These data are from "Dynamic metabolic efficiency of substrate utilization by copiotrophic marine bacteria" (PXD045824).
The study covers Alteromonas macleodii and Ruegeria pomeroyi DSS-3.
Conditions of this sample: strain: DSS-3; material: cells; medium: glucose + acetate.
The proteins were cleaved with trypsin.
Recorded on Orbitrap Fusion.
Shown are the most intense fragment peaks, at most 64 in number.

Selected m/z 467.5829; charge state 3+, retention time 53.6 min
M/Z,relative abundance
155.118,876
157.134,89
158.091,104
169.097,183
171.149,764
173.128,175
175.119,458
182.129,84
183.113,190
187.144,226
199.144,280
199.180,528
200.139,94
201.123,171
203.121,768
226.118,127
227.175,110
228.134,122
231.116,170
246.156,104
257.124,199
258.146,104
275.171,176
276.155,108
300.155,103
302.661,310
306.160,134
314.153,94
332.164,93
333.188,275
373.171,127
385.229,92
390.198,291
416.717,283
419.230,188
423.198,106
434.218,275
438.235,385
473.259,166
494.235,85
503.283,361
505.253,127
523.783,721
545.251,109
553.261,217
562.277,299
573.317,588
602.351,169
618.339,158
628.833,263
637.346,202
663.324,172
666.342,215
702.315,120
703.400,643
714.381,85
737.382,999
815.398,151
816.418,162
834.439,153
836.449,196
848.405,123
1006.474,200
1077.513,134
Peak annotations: 175.119 is y1+ +R, 306.160 is y2+ +M, 434.218 is y3+ +Q, 562.277 is y4+ +Q, 663.324 is y5+ +T, 332.164 is y5++, 848.405 is y8+ +GGA, 1006.474 is y10+ +GT, 1077.513 is y11+ +A, 227.175 is b2+ +LI, 158.091 is y1-NH3+, 545.251 is y4-NH3+, 199.180 is a2+
Proposed sequence: LIPAGTGGATQQMR (near certain)
Modifications: none
Elemental formula: C58H101N19O19S
Monoisotopic mass: 1399.7242 Da
Bond coverage: 9 of 13
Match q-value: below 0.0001
Looks chimeric with: VMTVLNEK (2+, m/z 467.26): 231.116 is b2+, 276.155 is y2+, 390.198 is y3+, 503.283 is y4+, 602.351 is y5+, 703.400 is y6+, 834.439 is y7+